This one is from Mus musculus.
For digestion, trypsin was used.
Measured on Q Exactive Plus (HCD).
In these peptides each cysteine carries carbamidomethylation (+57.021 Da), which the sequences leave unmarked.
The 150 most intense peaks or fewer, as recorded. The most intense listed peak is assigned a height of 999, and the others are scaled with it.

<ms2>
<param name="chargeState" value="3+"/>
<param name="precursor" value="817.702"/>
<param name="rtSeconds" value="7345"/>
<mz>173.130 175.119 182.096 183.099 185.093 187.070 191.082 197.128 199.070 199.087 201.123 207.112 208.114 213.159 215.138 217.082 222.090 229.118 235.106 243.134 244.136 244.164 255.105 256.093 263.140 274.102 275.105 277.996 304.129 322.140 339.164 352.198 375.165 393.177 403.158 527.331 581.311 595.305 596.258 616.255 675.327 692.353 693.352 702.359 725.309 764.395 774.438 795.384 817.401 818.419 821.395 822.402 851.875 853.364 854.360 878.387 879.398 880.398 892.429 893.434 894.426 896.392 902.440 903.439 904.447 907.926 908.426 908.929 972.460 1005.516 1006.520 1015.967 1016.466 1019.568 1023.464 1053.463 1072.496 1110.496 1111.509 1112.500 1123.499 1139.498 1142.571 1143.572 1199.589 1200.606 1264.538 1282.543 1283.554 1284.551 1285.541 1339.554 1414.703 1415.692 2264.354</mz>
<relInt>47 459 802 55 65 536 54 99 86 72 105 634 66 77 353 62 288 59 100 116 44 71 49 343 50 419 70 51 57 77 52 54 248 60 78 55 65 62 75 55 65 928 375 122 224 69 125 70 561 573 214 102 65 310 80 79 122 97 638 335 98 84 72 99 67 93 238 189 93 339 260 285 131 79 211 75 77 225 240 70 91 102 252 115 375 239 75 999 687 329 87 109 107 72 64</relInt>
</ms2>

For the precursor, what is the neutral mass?
M = (m/z − 1.00728) × 3 = 2450.084 Da.

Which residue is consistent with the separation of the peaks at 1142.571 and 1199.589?
The distance between the peaks is 57.018, which fits the residue mass of glycine (G), 57.021.

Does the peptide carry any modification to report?
No, there is none to report.

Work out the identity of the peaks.
175.119 = y1, 187.070 = b2, 256.093 = b3-H2O, 274.102 = b3, 275.105 = b3 13C, 304.129 = internal SFS-H2O, 322.140 = internal SFS, 403.158 = b4-H2O, 595.305 = y4, 675.327 = y5-NH3, 692.353 = y5, 693.352 = y5 13C, 764.395 = y13 2+, 821.395 = y6, 822.402 = y6 13C, 879.398 = y15 2+, 892.429 = y7, 893.434 = y7 13C, 907.926 = y16 2+, 972.460 = y17 2+, 1005.516 = y8, 1006.520 = y8 13C, 1015.967 = y18 2+, 1016.466 = y18 2+ 13C, 1142.571 = y9, 1143.572 = y9 13C, 1199.589 = y10, 1414.703 = y12

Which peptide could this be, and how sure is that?
ADSFSEGDDLSQGHLAEPCFLR 0.99